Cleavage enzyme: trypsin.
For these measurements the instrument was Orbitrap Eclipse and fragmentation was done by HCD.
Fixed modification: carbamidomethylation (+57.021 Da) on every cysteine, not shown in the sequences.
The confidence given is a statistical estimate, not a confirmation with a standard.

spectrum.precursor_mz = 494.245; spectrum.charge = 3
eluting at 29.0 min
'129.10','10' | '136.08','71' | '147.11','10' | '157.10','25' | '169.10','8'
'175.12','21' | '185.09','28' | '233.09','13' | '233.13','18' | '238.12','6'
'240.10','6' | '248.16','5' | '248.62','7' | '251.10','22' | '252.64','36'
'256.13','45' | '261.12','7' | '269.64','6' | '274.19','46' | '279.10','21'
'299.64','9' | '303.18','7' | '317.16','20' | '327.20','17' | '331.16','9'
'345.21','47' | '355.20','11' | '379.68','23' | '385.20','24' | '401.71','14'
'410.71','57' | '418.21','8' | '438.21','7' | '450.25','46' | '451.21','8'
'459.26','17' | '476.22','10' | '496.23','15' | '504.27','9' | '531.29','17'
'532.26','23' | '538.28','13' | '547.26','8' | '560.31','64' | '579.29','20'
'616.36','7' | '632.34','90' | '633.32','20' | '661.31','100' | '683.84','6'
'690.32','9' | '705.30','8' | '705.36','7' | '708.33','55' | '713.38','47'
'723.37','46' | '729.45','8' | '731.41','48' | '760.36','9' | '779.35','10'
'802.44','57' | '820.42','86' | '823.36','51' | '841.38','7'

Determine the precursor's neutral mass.
1479.713 Da [(m/z − 1.00728) × 3].

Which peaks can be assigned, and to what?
{"129.10": "y1-18", "136.08": "imm Y", "147.11": "y1", "248.16": "y2", "327.20": "y3-18", "331.16": "b6^2", "345.21": "y3", "379.68": "b7^2", "385.20": "b4", "401.71": "y7-18^2", "410.71": "y7^2", "459.26": "y4", "476.22": "int(PYTN)", "504.27": "a5", "532.26": "b5", "547.26": "int(NRFE)", "560.31": "y5", "633.32": "a6", "661.31": "b6", "683.84": "y11^2", "705.36": "y6-18", "723.37": "y6", "820.42": "y7"}

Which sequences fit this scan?
GGNRFEPYTNPTK (99%)
Probably mixed in: SPAVTLNER, charge 2, m/z 493.77; its peaks: y1 175.12, b2 185.09, b3 256.13, b4 355.20, y3 418.21, y4 531.29, y5 632.34, y6 731.41, y7 802.44